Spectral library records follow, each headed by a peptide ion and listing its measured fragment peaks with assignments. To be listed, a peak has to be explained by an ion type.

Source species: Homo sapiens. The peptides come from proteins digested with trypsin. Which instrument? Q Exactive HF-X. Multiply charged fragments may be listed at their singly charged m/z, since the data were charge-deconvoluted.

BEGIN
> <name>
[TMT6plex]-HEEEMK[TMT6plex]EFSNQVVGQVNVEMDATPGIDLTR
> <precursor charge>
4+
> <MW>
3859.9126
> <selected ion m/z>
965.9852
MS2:
175.119(91) (y1)
186.087(109) (internal-GQ)
186.124(72) (y3-H2O^2)
214.119(116) (internal-VN)
230.170(149) (cleaved tag)
285.156(86) (internal-VGQ)
367.229(61) (b1)
383.193(64) (internal-PGID)
389.251(205) (y3)
504.277(70) (y4)
674.384(63) (y6)
771.437(563) (y7)
872.484(108) (y8)
943.522(89) (y9)
1058.549(110) (y10)
1189.589(108) (y11)
1242.655(101) (b6)
1318.631(124) (y12)
1371.698(164) (b7)
1518.768(151) (b8)
1605.801(102) (b9)
1701.827(60) (b10-H2O)
1719.843(265) (b10)
1819.906(170) (a11)
1830.880(111) (b11-NH3)
1847.901(1000) (b11)
1918.975(119) (a12)
1946.970(607) (b12)
2046.039(299) (b13)
2103.061(153) (b14)
2231.119(230) (b15)
2330.188(75) (b16)
2444.230(63) (b17)
END
Certainty: 0.99

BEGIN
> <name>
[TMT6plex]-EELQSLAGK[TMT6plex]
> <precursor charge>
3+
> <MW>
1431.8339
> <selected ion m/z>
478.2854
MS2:
101.071(139) (immonium Q)
230.170(446) (cleaved tag)
359.212(129) (b1)
376.275(391) (y1)
433.297(875) (y2)
460.260(103) (a2)
488.255(832) (b2)
504.334(1000) (y3)
573.344(105) (a3)
601.339(600) (b3)
617.417(62) (y4)
701.403(75) (a4)
704.450(113) (y5)
729.398(351) (b4)
788.434(74) (a5)
798.419(491) (b5-H2O)
816.430(298) (b5)
END
Certainty: 0.99

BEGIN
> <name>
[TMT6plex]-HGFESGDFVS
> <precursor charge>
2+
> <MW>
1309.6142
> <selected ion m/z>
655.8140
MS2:
110.071(124) (immonium H)
120.081(361) (immonium F)
230.170(1000) (cleaved tag)
367.229(50) (b1)
424.250(40) (b2)
543.324(70) (a3)
571.320(68) (b3)
700.362(152) (b4)
787.396(64) (b5)
826.406(38) (b6-H2O)
959.443(472) (b7)
END
Certainty: 0.99